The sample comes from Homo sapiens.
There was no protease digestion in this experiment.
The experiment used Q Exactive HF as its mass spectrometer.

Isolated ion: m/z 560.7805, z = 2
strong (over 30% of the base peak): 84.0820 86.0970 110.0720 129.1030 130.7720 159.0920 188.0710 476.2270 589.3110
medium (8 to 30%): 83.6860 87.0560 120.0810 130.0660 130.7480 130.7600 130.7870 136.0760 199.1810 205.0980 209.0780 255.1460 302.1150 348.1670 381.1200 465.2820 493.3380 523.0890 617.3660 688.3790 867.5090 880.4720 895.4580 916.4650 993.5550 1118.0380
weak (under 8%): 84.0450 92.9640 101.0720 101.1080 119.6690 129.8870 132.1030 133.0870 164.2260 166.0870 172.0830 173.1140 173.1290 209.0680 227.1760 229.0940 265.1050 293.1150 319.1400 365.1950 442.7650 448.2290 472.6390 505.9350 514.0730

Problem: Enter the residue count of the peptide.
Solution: Its length is 9 residues.

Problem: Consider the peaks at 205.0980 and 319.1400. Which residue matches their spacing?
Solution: Delta = 114.0420; match: asparagine (N) (residue mass 114.0429).

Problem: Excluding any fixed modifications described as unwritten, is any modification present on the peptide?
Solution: Yes. What should be reported: cyclisation to pyroglutamate on the N-terminus.

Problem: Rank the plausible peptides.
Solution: (-17.03)-QVHQIVNNW 99%

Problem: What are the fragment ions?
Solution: 84.0450 = a1 | 86.0970 = imm(L/I) | 87.0560 = imm(N) | 101.0720 = imm(Q) | 110.0720 = imm(H) | 159.0920 = imm(W) | 205.0980 = y1 | 229.0940 = int. NN | 302.1150 = y2-NH3 | 319.1400 = y2 | 348.1670 = b3 | 365.1950 = int. VHQ | 448.2290 = a4 | 476.2270 = b4 | 589.3110 = b5 | 688.3790 = b6 | 916.4650 = b8

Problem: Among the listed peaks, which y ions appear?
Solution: y1 and y2.

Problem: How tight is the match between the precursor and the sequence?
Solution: Calculated m/z 560.7803 implies an error of +0.3 ppm.